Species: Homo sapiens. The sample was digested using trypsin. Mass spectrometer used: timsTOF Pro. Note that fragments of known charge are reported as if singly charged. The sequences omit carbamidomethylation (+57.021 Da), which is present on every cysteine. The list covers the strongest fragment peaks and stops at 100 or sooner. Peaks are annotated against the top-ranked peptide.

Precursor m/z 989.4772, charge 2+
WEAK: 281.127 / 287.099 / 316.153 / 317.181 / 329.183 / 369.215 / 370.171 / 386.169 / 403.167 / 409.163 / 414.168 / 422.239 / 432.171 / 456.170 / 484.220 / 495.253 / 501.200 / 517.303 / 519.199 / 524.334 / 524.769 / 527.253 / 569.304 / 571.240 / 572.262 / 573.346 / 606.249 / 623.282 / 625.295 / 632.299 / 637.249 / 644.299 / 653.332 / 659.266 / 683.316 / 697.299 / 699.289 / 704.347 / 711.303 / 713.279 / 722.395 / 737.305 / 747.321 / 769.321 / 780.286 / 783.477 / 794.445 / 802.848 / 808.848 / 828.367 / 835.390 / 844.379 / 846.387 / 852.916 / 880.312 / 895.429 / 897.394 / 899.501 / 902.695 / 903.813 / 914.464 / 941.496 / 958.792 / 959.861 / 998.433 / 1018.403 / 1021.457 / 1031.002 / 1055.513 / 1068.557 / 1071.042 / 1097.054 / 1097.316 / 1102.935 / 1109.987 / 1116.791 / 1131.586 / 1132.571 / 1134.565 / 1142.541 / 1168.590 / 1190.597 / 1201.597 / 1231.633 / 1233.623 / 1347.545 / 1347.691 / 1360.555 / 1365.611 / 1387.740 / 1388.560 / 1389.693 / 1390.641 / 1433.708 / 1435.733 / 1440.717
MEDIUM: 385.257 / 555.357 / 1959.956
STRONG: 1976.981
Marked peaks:
| m/z | ion |
|---|---|
| 385.26 | y3 |
| 414.17 | b4-H2O |
| 432.17 | b4 |
| 527.25 | b5-H2O |
| 555.36 | y5 |
| 632.30 | b6 |
| 747.32 | b7 |
| 783.48 | y7 |
| 828.37 | b8-H2O |
| 846.39 | b8 |
| 895.43 | y16²⁺ |
| 1132.57 | y10 |
| 1231.63 | y11 |
| 1433.71 | y13 |
Top candidate: STQDLSDVSM(ox)DEVGIPLR (confident)
Modifications: oxidation on M10
Chemical formula: C81H136N22O33S
Precursor error: +1.9 ppm
Share of listed intensity explained: 19%
Cleavages seen: 9 of 17
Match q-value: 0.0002
Protein's organism: Homo sapiens
Neutral mass: 1976.940 Da